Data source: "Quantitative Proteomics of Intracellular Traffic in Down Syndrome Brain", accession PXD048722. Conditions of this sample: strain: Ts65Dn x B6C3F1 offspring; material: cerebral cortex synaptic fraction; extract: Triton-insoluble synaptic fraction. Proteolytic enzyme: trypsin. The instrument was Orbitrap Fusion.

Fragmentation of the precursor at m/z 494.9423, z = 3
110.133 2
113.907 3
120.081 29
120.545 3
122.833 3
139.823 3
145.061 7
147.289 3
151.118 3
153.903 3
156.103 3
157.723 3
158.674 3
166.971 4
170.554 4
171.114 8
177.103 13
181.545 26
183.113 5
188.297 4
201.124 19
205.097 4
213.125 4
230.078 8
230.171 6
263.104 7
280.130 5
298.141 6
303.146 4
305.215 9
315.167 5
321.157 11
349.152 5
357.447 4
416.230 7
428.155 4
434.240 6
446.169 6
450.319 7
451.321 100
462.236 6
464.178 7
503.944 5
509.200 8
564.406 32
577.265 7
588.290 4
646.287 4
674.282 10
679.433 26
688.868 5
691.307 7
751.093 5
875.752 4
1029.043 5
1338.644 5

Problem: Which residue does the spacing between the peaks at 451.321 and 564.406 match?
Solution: Delta = 113.085; match: leucine or isoleucine (L/I) (residue mass 113.084).

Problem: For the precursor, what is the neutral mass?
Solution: First m/z − 1.00728, then × 3: 1481.805 Da.

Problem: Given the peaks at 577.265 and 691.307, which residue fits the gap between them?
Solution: Measured gap 114.042 versus residue mass 114.043: a match to asparagine (N).

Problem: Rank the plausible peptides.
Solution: IGSGFDNIDIK[+304.2071]
Match confidence: firm

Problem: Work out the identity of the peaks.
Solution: imm F (120.081), internal-GS (145.061), b2 (171.114), internal-GF-CO (177.103), internal-GF (205.097), internal-DN (230.078), internal-FD (263.104), intact tag (305.215), b4 (315.167), internal-GSGF (349.152), a5 (434.240), y1 (451.321), b5 (462.236), y2 (564.406), b6 (577.265), b7-NH3 (674.282), y3 (679.433), b7 (691.307)

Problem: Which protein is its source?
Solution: C-terminal-binding protein 1 (Ctbp1, O88712), residues 98 to 108.

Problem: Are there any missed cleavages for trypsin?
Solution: No, none.